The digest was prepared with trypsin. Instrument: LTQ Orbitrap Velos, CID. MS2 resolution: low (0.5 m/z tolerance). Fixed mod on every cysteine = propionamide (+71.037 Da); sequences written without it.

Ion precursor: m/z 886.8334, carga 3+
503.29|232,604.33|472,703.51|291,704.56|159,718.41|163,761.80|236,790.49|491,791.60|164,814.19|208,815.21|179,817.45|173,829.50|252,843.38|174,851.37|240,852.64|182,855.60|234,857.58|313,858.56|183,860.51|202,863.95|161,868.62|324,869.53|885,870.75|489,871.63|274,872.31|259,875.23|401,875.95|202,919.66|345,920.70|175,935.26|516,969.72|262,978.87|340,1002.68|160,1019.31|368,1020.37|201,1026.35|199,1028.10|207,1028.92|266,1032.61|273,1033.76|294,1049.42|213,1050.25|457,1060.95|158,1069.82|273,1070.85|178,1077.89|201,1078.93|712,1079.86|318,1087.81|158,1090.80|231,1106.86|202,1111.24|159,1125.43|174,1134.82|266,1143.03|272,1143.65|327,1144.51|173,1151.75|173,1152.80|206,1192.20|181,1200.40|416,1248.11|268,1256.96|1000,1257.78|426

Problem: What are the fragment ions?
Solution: y4 503.29; y5 604.33; y6 703.51; y7 790.49; y8 919.66; y9 1032.61; y19++ 1050.25; y20++ 1106.86; b15++ 814.19; b17++ 935.26; b18++ 978.87; b19++ 1028.10; b20++ 1078.93; b22++ 1200.40; b23++ 1256.96; b19-H2O++ 1019.31; b20-H2O++ 1069.82; b9 or b18-H2O++ 969.72; y6 iso1 704.56; y7 iso1 791.60; y8 iso1 920.70

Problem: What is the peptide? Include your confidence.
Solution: FLDALKLPAASILCVLESVTENIK, firm

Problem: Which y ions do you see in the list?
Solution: y4, y5, y6, y7, y8, y9, y19 and y20.

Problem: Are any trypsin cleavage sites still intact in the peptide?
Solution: The chain stayed uncut after K6, which makes 1.